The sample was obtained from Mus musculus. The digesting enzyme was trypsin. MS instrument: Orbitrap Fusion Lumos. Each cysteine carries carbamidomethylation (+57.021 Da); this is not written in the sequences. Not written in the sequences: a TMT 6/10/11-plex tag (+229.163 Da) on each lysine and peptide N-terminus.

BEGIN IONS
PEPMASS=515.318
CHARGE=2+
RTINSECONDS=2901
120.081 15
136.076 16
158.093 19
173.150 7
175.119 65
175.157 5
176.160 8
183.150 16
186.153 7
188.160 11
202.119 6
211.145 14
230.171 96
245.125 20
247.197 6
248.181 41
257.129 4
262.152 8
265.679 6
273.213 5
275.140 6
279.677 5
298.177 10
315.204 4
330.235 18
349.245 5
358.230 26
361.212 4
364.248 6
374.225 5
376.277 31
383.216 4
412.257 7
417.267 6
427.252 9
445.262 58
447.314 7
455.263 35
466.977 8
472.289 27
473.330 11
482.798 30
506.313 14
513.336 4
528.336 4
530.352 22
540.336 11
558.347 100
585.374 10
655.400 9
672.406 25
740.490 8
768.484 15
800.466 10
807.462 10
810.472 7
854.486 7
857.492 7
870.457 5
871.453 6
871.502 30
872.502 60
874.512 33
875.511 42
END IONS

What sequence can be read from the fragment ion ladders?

Given a precursor m/z of 515.318 and a charge of 2+, the neutral mass equals 1028.621 Da.

y ladder, starting at 19.018 for water plus a proton, read from the C-terminus:
y1 175.119: +156.101 = R
y2 262.152: +87.033 = S
y4 472.289: +210.137 = tentatively L/I + P, order unknown
y5 585.374: +113.085 = L/I
y6 672.406: +87.032 = S
Difference between MH+ and the last y ion: 357.22 = Q with the terminal +229.16

b series | from N-terminus | start H+ (1.007):
b1 358.230: +357.223 = Q with the terminal +229.16
b2 445.262: +87.032 = S
b3 558.347: +113.085 = L/I
b4 655.400: +97.053 = P
b5 768.484: +113.084 = L/I
MH+ less water exceeds the last b ion by 243.13, corresponding to tentatively R + S, order unknown

The peptide QSLPLSR is the match, with a theoretical mass of 1028.618 Da. The ladders do not distinguish L from I.

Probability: 99%
Peak annotations: y1-NH3 at 158.093 | y1 at 175.119 | int LP-CO at 183.150 | int LP at 211.145 | intact tag at 230.171 | y2-NH3 at 245.125 | y2 at 262.152 | int SLP at 298.177 | a1 at 330.235 | b1 at 358.230 | a2 at 417.267 | b2-H2O at 427.252 | b2 at 445.262 | y4-NH3 at 455.263 | y4 at 472.289 | p-H2O²⁺ at 506.313 | a3 at 530.352 | b3-H2O at 540.336 | b3 at 558.347 | y5 at 585.374 | b4 at 655.400 | y6 at 672.406 | a5 at 740.490 | b5 at 768.484